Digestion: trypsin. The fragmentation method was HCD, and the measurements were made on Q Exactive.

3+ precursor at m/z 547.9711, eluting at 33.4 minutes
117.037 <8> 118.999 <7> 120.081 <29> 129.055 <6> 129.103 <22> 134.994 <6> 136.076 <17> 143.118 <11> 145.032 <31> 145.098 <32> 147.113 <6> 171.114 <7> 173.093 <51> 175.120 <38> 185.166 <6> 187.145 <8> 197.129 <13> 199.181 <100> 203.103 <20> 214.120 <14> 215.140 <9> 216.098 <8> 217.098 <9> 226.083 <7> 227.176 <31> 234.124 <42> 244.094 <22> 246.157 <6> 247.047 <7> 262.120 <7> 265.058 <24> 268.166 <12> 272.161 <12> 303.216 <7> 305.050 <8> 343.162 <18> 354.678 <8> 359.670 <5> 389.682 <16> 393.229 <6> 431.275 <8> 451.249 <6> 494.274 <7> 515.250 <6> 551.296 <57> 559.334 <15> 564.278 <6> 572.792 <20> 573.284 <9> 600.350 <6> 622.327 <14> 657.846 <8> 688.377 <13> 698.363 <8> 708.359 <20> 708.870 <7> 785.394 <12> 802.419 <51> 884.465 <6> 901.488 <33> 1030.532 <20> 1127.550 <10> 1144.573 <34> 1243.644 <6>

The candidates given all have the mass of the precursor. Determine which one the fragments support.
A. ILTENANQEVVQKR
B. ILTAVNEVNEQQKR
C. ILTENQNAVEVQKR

ILTAVNEVNEQQKR, option B. Compare the matched b and y ions: 6 for A, 15 for B and 6 for C.

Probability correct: 0.99
What each peak is: int AV-CO 143.12, int TA-CO 145.10, int AV 171.11, int TA 173.09, y1 175.12, int LT-CO 187.15, int LT-H2O 197.13, a2 199.18, int VN 214.12, int LT 215.14, int NE-CO 216.10, int NE-H2O 226.08, b2 227.18, int NE 244.09, int TAV 272.16, y2 303.22, int VNE 343.16, y3 431.28, y7²⁺ 451.25, y4 559.33, y9-NH3²⁺ 564.28, y9²⁺ 572.79, y10²⁺ 622.33, y11²⁺ 657.85, y5 688.38, y6-NH3 785.39, y6 802.42, y7-NH3 884.47, y7 901.49, y8 1030.53, y9-NH3 1127.55, y9 1144.57, y10 1243.64